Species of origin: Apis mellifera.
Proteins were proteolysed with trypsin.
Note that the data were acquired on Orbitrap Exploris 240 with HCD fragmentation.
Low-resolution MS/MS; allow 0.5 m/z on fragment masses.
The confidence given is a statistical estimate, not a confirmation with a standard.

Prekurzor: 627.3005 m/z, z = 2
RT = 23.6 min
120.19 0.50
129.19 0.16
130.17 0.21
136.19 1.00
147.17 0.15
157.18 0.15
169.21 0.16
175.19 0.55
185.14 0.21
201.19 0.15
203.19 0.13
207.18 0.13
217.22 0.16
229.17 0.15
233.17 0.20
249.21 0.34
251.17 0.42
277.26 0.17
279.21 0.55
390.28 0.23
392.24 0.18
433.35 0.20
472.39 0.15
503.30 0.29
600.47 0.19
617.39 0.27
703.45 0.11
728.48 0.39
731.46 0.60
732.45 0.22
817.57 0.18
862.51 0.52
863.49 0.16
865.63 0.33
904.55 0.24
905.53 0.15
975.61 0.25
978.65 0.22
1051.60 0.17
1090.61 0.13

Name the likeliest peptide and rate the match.
YDLMNNINTR
Match probability: 0.99
Also possible: none in contention

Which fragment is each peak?
| m/z | ion |
|---|---|
| 175.19 | y1 |
| 390.28 | y3 |
| 503.30 | y4 |
| 617.39 | y5 |
| 731.46 | y6 |
| 862.51 | y7 |
| 975.61 | y8 |
| 1090.61 | y9 |
| 279.21 | b2 |
| 392.24 | b3 |
| 978.65 | b8 |
| 157.18 | y1-18 |
| 600.47 | y5-17 |
| 251.17 | a2 |
| 1051.60 | a9 |
| 732.45 | y6 iso1 |
| 863.49 | y7 iso1 |